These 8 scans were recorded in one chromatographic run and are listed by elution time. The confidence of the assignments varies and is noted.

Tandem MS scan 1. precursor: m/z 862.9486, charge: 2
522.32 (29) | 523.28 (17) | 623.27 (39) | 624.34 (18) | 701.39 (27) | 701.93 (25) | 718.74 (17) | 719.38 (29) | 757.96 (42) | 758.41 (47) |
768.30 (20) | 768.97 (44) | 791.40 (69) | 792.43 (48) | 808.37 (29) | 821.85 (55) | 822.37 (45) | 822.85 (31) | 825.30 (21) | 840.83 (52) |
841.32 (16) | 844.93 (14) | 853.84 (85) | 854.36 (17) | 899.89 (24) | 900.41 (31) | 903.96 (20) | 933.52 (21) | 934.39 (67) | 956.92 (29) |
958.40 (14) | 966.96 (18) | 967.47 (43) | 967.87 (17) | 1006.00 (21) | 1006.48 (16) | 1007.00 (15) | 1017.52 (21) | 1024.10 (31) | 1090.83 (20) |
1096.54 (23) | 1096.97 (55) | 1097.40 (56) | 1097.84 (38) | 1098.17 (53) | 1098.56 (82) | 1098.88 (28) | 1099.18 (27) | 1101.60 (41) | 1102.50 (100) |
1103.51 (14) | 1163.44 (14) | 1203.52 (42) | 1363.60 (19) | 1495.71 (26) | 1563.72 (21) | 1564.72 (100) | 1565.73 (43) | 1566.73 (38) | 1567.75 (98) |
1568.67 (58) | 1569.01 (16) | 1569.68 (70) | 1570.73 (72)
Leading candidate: no peptide assigned

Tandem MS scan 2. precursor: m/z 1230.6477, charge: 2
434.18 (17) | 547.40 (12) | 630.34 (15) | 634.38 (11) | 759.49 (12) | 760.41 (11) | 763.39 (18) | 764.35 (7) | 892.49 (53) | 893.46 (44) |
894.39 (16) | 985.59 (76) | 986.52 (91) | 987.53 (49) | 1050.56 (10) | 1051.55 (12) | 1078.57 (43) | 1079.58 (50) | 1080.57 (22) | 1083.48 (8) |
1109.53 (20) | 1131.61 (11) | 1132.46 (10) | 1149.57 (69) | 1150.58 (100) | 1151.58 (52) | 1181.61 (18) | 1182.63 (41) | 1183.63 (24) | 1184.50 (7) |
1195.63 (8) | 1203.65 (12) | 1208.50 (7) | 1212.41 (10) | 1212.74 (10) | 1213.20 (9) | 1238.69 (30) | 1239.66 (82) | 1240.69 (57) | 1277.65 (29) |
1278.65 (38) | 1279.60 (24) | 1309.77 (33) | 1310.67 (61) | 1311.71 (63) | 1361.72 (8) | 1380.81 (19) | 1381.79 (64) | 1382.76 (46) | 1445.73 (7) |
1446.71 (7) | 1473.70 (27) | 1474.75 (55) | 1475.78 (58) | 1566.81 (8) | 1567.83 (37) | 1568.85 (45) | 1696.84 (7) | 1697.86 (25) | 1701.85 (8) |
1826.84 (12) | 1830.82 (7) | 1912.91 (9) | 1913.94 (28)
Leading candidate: [+304.2071]-ELSEEWAAGPVPEEQLLTR selected as M+2 [confident]
Elemental formula: C103[13C]7H173N25[15N]2O36 | Calculated monoisotopic mass: 2457.2712 Da | Matched intensity: 29%
What each peak is: 630.34 (y5+), 759.49 (y6+), 985.59 (y8+), 1181.61 (y10+), 1238.69 (y11+), 1309.77 (y12+), 1380.81 (y13+), 1566.81 (y14+), 434.18 (b1+), 547.40 (b2+), 634.38 (b3+), 763.39 (b4+), 892.49 (b5+), 1078.57 (b6+), 1149.57 (b7+), 1277.65 (b9+), 1473.70 (b11+), 1131.61 (b7-H2O+), 1203.65 (b8-NH3+), 1050.56 (a6+), 1445.73 (a11+), 764.35 (b4+ iso1), 1132.46 (b7-H2O+ iso1)

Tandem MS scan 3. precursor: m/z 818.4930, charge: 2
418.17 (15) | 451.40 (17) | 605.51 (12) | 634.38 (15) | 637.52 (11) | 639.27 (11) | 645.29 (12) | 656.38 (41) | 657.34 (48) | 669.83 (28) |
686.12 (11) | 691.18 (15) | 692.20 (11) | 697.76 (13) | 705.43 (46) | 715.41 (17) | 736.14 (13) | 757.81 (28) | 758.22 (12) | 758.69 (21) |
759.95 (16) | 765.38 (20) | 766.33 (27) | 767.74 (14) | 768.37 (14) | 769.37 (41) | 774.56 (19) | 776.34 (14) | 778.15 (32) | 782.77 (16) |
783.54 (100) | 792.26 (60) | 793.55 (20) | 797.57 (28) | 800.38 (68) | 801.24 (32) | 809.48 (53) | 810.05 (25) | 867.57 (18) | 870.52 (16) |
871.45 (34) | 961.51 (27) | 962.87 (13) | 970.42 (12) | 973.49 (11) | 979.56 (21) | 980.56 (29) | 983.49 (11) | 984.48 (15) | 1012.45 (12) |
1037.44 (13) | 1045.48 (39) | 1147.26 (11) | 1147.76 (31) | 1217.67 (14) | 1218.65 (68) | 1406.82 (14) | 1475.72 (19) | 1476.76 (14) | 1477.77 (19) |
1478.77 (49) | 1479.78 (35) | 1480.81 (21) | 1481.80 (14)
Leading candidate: [+304.2071]-LAYLTLPPSLSR selected as M+1 [tentative]
What each peak is: 656.38 (y6+), 769.37 (y7+), 870.52 (y8+), 983.49 (y9+), 1217.67 (y11+), 418.17 (b1+), 765.38 (b4+), 979.56 (b6+), 639.27 (y6-NH3+), 634.38 (b3-H2O+), 961.51 (b6-H2O+)

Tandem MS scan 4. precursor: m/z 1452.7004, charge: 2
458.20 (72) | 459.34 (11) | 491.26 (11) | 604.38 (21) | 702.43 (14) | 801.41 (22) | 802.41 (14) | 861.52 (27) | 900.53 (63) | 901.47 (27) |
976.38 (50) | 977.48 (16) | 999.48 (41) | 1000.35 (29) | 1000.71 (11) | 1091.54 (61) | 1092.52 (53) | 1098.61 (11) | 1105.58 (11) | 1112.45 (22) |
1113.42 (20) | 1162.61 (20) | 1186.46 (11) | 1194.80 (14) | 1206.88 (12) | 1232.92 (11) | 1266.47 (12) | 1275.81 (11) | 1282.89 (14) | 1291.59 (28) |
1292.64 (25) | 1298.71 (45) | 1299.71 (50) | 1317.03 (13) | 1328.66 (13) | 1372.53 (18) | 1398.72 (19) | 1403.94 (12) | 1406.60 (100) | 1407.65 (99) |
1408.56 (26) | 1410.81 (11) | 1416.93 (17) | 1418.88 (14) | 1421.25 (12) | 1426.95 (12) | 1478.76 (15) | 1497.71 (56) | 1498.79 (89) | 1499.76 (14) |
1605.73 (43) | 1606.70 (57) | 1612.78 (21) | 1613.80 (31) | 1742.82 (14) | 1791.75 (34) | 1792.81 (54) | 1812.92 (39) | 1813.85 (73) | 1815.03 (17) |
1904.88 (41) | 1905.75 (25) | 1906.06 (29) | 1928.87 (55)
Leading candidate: [+304.2071]-DALAGEDDAEDAQWLVVVEDPDAR selected as M+1 [confident]
Elemental formula: C118[13C]7H192N30[15N]2O47 | Calculated monoisotopic mass: 2902.3793 Da | Matched intensity: 60%
What each peak is: 458.20 (y4+), 702.43 (y6+), 801.41 (y7+), 900.53 (y8+), 999.48 (y9+), 1112.45 (y10+), 1298.71 (y11+), 1497.71 (y13+), 1612.78 (y14+), 1812.92 (y16+), 491.26 (b2+), 604.38 (b3+), 861.52 (b6+), 976.38 (b7+), 1091.54 (b8+), 1162.61 (b9+), 1291.59 (b10+), 1406.60 (b11+), 1605.73 (b13+), 1791.75 (b14+), 1904.88 (b15+), 459.34 (y4+ iso1), 802.41 (y7+ iso1), 901.47 (y8+ iso1), 977.48 (b7+ iso1), 1000.35 (y9+ iso1), 1092.52 (b8+ iso1), 1113.42 (y10+ iso1), 1292.64 (b10+ iso1), 1407.65 (b11+ iso1), 1905.75 (b15+ iso1)

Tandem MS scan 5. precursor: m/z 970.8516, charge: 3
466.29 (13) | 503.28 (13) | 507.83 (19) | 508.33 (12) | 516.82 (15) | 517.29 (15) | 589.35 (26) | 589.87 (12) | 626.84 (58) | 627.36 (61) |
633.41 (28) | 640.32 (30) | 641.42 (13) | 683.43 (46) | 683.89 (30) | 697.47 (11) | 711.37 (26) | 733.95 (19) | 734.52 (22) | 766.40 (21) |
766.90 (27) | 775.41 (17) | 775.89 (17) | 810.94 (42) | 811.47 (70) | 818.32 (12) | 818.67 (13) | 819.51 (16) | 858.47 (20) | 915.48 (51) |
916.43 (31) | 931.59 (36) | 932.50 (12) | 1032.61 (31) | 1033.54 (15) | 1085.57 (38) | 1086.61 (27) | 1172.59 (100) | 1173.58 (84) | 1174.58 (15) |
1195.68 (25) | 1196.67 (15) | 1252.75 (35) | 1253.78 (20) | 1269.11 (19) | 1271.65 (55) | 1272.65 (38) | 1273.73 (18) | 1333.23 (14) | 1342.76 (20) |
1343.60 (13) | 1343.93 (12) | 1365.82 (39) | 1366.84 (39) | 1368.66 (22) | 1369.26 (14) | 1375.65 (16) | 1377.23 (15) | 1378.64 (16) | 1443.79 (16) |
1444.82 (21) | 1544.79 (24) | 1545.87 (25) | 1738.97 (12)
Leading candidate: [+304.2071]-QTVGQLTYGITTAVSLGGFAHEQAR selected as M+1 [fairly confident]
Elemental formula: C122[13C]7H206N34[15N]2O40 | Calculated monoisotopic mass: 2908.5368 Da | Matched intensity: 68%
What each peak is: 503.28 (y4+), 640.32 (y5+), 711.37 (y6+), 858.47 (y7+), 915.48 (y8+), 1085.57 (y10+), 1172.59 (y11+), 1271.65 (y12+), 1342.76 (y13+), 1443.79 (y14+), 1544.79 (y15+), 633.41 (b3+), 931.59 (b6+), 1032.61 (b7+), 516.82 (b7++), 1195.68 (b8+), 1252.75 (b9+), 1365.82 (b10+), 683.43 (b10++), 1269.11 (b22++), 1368.66 (b24++), 517.29 (b2-NH3+), 775.41 (b12-H2O++), 810.94 (b13-H2O++), 626.84 (y18+++ or b9++), 641.42 (y5+ iso1), 916.43 (y8+ iso1), 932.50 (b6+ iso1), 1033.54 (b7+ iso1), 1086.61 (y10+ iso1), 1173.58 (y11+ iso1), 1196.67 (b8+ iso1), 1253.78 (b9+ iso1), 1272.65 (y12+ iso1), 1343.60 (y13+ iso1), 1366.84 (b10+ iso1), 1545.87 (y15+ iso1)

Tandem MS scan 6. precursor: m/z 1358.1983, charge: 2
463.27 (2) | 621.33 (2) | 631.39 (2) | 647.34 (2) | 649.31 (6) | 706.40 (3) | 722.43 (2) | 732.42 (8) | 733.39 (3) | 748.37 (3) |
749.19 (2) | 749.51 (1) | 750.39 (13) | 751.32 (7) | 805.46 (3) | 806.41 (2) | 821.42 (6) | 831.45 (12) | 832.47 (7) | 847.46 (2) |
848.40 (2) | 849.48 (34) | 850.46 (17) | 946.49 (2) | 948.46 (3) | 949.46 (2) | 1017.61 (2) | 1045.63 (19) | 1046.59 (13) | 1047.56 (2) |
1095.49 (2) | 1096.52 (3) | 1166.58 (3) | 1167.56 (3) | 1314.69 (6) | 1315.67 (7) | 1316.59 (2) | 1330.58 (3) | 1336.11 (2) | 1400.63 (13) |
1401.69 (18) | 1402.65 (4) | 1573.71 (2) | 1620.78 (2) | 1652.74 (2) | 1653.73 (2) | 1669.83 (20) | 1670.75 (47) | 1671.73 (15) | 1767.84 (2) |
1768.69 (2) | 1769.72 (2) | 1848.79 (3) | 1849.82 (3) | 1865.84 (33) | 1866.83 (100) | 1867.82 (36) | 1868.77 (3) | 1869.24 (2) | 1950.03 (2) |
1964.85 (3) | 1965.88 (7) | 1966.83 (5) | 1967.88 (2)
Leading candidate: [+304.2071]-GTWTVPVPGDAYAFTVTGPN[+0.9840]GFR [leaning]; or [+304.2071]-GTWTVPVPGDAYAFTVTGPNGFR selected as M+1 [doubtful]
What each peak is (first sequence): 848.40 (y8+), 949.46 (y9+), 1096.52 (y10+), 1167.56 (y11+), 1330.58 (y12+), 1401.69 (y13+), 1573.71 (y15+), 1670.75 (y16+), 1769.72 (y17+), 1866.83 (y18+), 1965.88 (y19+), 463.27 (b2+), 649.31 (b3+), 750.39 (b4+), 849.48 (b5+), 946.49 (b6+), 1045.63 (b7+), 1314.69 (b10+), 1652.74 (y16-H2O+), 1848.79 (y18-H2O+), 732.42 (b4-H2O+), 831.45 (b5-H2O+), 621.33 (a3+), 821.42 (a5+), 1017.61 (a7+), 751.32 (b4+ iso1), 850.46 (b5+ iso1), 1046.59 (b7+ iso1), 1402.65 (y13+ iso1), 1671.73 (y16+ iso1), 1867.82 (y18+ iso1), 1966.83 (y19+ iso1)

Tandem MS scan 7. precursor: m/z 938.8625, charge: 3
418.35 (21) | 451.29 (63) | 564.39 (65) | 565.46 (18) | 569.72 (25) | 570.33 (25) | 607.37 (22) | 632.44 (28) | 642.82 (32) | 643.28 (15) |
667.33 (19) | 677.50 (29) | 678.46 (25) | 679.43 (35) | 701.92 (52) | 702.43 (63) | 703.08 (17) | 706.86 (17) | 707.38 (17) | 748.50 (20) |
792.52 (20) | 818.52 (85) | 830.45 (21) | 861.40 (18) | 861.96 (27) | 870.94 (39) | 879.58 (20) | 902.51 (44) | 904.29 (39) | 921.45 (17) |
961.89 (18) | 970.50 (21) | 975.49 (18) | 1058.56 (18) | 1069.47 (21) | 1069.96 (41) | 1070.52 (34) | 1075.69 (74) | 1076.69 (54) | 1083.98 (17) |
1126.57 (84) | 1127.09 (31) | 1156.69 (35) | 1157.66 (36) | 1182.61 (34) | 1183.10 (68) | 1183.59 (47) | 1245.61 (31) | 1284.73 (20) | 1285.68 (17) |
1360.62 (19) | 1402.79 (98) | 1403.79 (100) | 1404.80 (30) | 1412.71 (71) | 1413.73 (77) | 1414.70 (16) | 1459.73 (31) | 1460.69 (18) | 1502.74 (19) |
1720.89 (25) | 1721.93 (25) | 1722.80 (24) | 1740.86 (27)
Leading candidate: [+304.2071]-AQYW[+3.9949]LSVGAQPTEPVMAILK[+304.2071] [fairly confident]
Elemental formula: C117[13C]14H210N26[15N]4O35S | Calculated monoisotopic mass: 2813.5647 Da | Matched intensity: 51%
What each peak is: 451.29 (y1+), 564.39 (y2+), 677.50 (y3+), 748.50 (y4+), 879.58 (y5+), 1075.69 (y7+), 1402.79 (y10+), 701.92 (y10++), 830.45 (y13++), 667.33 (b3+), 970.50 (b5+), 607.37 (b8++), 1284.73 (b9+), 1412.71 (b10+), 706.86 (b10++), 870.94 (b13++), 1069.96 (b17++), 1126.57 (b18++), 1183.10 (b19++), 1058.56 (y7-NH3+), 792.52 (y12-H2O++), 565.46 (y2+ iso1), 1076.69 (y7+ iso1), 1285.68 (b9+ iso1), 1403.79 (y10+ iso1), 1413.73 (b10+ iso1)

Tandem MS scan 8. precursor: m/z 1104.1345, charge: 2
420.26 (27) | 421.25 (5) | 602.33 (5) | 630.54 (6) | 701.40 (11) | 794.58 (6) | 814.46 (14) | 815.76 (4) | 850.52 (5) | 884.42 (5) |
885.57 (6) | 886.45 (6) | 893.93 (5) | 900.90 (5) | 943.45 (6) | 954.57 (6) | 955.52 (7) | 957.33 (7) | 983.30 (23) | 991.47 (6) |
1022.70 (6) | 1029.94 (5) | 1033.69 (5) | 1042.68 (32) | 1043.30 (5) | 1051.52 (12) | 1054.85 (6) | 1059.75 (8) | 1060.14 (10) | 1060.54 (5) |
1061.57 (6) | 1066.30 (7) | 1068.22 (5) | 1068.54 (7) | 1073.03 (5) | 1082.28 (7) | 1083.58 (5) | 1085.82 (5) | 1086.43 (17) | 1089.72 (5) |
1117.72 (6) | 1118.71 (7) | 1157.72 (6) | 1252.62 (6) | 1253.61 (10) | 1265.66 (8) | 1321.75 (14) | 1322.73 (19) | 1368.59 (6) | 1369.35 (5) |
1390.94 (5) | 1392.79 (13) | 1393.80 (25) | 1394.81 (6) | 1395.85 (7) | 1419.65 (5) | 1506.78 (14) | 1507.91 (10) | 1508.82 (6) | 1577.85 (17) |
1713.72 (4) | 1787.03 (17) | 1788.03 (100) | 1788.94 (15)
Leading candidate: [+304.2071]-DPLALAGFYAAIIGGTPVR selected as M+1 [confident]
Elemental formula: C97[13C]7H165N23[15N]2O27 | Calculated monoisotopic mass: 2205.2482 Da | Matched intensity: 26%
What each peak is: 954.57 (y10+), 1117.72 (y11+), 1321.75 (y13+), 1392.79 (y14+), 1787.03 (y18+), 420.26 (b1+), 630.54 (b3+), 701.40 (b4+), 814.46 (b5+), 885.57 (b6+), 1089.72 (b8+), 1252.62 (b9+), 1394.81 (b11+), 1507.91 (b12+), 794.58 (y8-H2O+), 602.33 (a3+), 1061.57 (a8+), 421.25 (b1+ iso1), 1508.82 (b12+ iso1)

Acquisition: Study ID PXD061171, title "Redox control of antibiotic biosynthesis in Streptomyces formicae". The sample was taken from Streptomyces formicae. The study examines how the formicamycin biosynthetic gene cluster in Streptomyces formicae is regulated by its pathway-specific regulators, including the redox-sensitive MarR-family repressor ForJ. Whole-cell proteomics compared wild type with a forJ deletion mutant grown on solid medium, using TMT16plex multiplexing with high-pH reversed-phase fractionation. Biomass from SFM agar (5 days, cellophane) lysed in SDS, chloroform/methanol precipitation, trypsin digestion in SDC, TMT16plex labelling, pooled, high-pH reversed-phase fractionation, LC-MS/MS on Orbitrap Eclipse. The sample: material: whole-cell biomass; medium: SFM agar; time: 5 days growth. Enzyme: trypsin. Recorded with CID fragmentation (instrument: Orbitrap Eclipse). Fragment masses are of low resolution, good to about 0.5 m/z.